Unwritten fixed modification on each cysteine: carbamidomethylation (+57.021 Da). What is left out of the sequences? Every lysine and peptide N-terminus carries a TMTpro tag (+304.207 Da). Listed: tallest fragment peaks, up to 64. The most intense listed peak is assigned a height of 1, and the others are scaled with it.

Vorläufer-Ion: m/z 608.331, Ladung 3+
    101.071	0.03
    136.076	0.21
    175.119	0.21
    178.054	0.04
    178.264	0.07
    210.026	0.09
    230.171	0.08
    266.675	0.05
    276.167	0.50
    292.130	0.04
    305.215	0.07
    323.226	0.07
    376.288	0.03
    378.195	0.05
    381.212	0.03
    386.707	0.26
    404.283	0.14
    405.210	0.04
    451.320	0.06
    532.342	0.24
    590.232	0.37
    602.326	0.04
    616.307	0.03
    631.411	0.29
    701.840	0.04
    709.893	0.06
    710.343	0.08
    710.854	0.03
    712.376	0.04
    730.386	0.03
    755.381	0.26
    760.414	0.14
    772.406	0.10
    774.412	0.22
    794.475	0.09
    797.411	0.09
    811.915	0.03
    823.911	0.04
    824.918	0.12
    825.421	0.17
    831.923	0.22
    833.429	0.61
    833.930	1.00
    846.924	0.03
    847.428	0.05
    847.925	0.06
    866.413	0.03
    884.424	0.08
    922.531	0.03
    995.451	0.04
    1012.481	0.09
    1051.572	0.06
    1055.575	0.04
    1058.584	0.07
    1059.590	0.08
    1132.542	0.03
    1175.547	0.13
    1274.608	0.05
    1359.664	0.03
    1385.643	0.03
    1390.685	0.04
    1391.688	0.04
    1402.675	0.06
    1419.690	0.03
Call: VQVYQEPNRETR
P(correct): 99%
Modified residues: only the fixed ones
Theoretical neutral mass: 1821.9658 Da
Share of listed intensity explained: 46%
From protein: Phosphoribosyl pyrophosphate synthase-associated protein 2 (Prpsap2, Q8R574)
Residues: 49-60
Taxon: Mus musculus
Observed mass: 1821.971 Da
Assignments: y1 at 175.119, y2 at 276.167, y3 at 405.210, y6 at 772.406, y6^2 at 386.707, y11 at 1419.690, b1 at 404.283, b2 at 532.342, b3 at 631.411, b4 at 794.475, b5 at 922.531, b6 at 1051.572, b9^2 at 709.893, b10^2 at 774.412, y6-NH3 at 755.381, y6-NH3^2 at 378.195, y7-NH3 at 884.424, y8-NH3 at 1012.481, y9-NH3 at 1175.547, y10-NH3 at 1274.608, y11-NH3 at 1402.675, y11-NH3^2 at 701.840, a1 at 376.288, p-H2O^3 at 602.326, int(YQ) at 292.130, immonium Q at 101.071, immonium Y at 136.076, tag ion at 305.215

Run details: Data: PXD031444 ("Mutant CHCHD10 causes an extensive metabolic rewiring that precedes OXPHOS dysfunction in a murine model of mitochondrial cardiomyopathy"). The sample analysed here came from Mus musculus. The sample: material: heart. Peptides were produced with trypsin as the protease. The measurements used Orbitrap Fusion Lumos as the mass spectrometer and HCD for fragmentation.